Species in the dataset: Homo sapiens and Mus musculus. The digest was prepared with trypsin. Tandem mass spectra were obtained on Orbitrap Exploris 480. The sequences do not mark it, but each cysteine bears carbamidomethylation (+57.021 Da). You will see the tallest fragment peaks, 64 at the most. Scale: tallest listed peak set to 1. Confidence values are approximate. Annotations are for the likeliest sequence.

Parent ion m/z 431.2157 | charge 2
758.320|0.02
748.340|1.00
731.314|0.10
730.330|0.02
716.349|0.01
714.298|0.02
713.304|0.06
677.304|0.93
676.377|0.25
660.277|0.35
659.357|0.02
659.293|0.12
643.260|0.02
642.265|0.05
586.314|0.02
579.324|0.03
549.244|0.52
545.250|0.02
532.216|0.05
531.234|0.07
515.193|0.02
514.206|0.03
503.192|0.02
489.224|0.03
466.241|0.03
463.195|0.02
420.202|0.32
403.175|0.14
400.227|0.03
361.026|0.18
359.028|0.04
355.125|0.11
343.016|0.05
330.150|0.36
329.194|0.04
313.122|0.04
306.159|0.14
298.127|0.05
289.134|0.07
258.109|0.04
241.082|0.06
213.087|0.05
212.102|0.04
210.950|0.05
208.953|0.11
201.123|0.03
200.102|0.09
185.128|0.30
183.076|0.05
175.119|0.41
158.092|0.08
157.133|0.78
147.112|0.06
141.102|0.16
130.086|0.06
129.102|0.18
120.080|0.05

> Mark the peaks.
175.119 y1 | 306.159 y2 | 420.202 y3 | 549.244 y4 | 677.304 y5 | 748.340 y6 | 185.128 b2 | 158.092 y1-NH3 | 289.134 y2-NH3 | 403.175 y3-NH3 | 531.234 y4-H2O | 532.216 y4-NH3 | 659.293 y5-H2O | 660.277 y5-NH3 | 330.150 y5-H2O++ | 730.330 y6-H2O | 731.314 y6-NH3 | 157.133 a2 | 200.102 internal-AQ | 258.109 internal-QE | 503.192 internal-QENM

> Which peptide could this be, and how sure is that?
LAQENMR
Confidence in the match: high
Next best: -

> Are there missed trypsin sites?
Count: 0.

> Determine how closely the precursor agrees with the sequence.
We calculate m/z 431.2160, so the error is -0.7 ppm.

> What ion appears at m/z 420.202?
You are looking at y3 at m/z 420.202, which corresponds to the last 3 residues (NMR), charge 1+.